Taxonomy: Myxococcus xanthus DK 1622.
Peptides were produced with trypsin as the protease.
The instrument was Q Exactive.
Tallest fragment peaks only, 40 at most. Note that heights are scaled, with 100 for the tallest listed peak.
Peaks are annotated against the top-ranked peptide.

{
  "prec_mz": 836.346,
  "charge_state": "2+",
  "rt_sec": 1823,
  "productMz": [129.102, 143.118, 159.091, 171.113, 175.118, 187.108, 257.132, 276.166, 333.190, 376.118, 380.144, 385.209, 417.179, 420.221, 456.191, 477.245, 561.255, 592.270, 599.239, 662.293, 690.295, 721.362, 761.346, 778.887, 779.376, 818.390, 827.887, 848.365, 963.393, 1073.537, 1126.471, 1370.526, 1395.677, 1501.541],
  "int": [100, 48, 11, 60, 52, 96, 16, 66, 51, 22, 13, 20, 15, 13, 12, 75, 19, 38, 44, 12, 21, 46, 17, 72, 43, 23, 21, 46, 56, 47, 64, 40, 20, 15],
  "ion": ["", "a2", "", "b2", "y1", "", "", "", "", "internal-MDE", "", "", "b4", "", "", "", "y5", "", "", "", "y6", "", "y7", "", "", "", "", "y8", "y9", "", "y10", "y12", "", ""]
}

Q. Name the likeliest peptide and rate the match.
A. AVMDEYDSAEGEEAR
Assignment confidence: high

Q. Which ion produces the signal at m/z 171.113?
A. What appears at m/z 171.113 is b2, namely the first 2 residues (AV), charge 1+.

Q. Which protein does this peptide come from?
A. von Willebrand factor type A domain protein (MXAN_2537, Q1D9B7), residues 440 to 454.

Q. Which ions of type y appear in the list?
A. y1, y5, y6, y7, y8, y9, y10 and y12.